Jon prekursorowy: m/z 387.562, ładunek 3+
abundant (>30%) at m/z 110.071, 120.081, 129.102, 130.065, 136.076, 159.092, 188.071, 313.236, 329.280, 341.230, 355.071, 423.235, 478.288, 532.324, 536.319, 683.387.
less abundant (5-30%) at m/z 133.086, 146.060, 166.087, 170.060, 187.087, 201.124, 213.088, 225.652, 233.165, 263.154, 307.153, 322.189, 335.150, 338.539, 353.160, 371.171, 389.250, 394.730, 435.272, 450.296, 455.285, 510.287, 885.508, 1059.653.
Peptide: RALHFLTRF (0.99)
PTMs: none | Formula: C55H85N17O11 | Bonds covered: 6 of 8 | Protein's organism: Homo sapiens | Observed mass: 1159.664 Da | Residues whose order the peaks leave open: R1-L3
Ion assignments: y1 at 166.087, y2 at 322.189, y3 at 423.235, y4 at 536.319, y5 at 683.387, b3 at 341.230, b4 at 478.288, a3 at 313.236, a4 at 450.296, imm(H) at 110.071, imm(F) at 120.081

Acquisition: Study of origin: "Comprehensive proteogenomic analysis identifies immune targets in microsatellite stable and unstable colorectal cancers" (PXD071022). The sample comes from Homo sapiens. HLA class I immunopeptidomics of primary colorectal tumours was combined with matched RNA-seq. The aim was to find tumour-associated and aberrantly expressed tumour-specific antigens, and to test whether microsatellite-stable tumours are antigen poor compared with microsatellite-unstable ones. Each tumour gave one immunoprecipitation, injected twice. Recorded for this sample: material: primary tumor tissue (colon); clinical group: colorectal adenocarcinoma; extract: HLA class I peptides (W6/32 immunoprecipitation). Peptides analyzed as is, no protease digest. The experiment used Orbitrap Ascend as its mass spectrometer.